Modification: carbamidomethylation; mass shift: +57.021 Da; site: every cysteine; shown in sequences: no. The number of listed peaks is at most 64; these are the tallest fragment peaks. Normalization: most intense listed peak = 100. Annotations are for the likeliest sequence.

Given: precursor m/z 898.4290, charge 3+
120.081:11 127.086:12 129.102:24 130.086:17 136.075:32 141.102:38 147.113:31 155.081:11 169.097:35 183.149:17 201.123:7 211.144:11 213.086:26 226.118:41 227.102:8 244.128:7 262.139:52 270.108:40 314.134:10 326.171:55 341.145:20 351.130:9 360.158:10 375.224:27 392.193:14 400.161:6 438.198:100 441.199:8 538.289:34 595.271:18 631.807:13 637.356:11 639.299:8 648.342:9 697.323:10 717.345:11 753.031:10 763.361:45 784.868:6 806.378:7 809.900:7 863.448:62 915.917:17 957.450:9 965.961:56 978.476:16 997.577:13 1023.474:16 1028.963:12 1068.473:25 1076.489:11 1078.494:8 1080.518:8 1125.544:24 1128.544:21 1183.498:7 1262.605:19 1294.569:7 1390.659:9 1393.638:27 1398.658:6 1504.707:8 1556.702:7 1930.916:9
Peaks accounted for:
120.081  immonium F
127.086  int GP-28
129.102  y1-18
130.086  y1-17
136.075  immonium Y
141.102  a2
147.113  y1
155.081  int GP
169.097  b2
183.149  int PL-28
211.144  int PL
213.086  int PD
226.118  b3
227.102  int PE
244.128  y2-18
262.139  y2
270.108  int GPD
314.134  int DPT
326.171  int DPL
341.145  int AGPD
375.224  y3
400.161  int HFD
438.198  b5
441.199  int DPLD
538.289  y4
631.807  y10^2
637.356  y5
639.299  int PLDPTD
717.345  int PEVYLD
763.361  b8
784.868  b16^2
863.448  y7
915.917  b18^2
957.450  y17-17^2
965.961  y17^2
978.476  y8
1023.474  y18^2
1028.963  b20^2
1076.489  b11
1078.494  b21^2
1125.544  y9
1128.544  y20^2
1262.605  y10
1390.659  y12
1504.707  y13
1930.916  y17
Best match: PAGPDPLDPTDLNGAHFDPEVYLDK
Match confidence: 99%
Mods: none; Calculated monoisotopic mass: 2692.2657 Da; Intensity explained: 84%; Bond coverage: 17 of 24; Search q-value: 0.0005; Measured neutral mass: 2692.265 Da; Order taken from the database: P1-A2, P4-D5, P6-L7, P9-D11, G14-A15, P19-E20

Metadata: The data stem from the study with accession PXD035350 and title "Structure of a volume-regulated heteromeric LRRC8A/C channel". The study covers Homo sapiens and Mus musculus. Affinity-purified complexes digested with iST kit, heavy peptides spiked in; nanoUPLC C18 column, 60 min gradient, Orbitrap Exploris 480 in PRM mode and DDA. Proteins were subjected to digestion with trypsin. Acquisition was done on Orbitrap Exploris 480.